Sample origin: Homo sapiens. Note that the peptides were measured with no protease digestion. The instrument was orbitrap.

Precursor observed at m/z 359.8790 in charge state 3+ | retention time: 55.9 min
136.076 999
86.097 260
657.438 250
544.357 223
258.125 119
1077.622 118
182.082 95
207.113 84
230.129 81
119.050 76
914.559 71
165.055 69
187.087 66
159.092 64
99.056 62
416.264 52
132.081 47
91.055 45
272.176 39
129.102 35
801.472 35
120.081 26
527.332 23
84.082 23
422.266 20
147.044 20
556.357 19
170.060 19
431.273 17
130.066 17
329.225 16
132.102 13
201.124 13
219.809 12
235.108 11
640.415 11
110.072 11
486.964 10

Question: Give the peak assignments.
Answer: Imm-Y (136.076) | Imm-L/I (86.097) | y5 (657.438) | y4 (544.357) | int. AW (258.125) | prec (1077.622) | a2 (207.113) | int. AW-CO (230.129) | y7 (914.559) | Imm-W (159.092) | y3 (416.264) | y4-NH3 (527.332) | Imm-K-NH3 (84.082) | y6++ (422.266) | y5++ (329.225) | y1 (132.102) | b2 (235.108) | y5-NH3 (640.415)

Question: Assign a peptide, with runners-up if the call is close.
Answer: YAWIKRQL
ID confidence: 0.99
Runners-up: none close

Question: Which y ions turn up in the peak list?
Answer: y1, y3, y4, y5, y6 and y7.

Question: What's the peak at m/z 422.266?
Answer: For m/z 422.266, the assignment is y6++: the last 6 residues (WIKRQL), charge 2+.

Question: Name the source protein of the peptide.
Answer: Vacuolar protein sorting-associated protein 53 homolog (VPS53, Q5VIR6), residues 288 to 295.

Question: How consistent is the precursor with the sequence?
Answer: Taking 359.8783 as the calculated m/z, the error equals +1.9 ppm.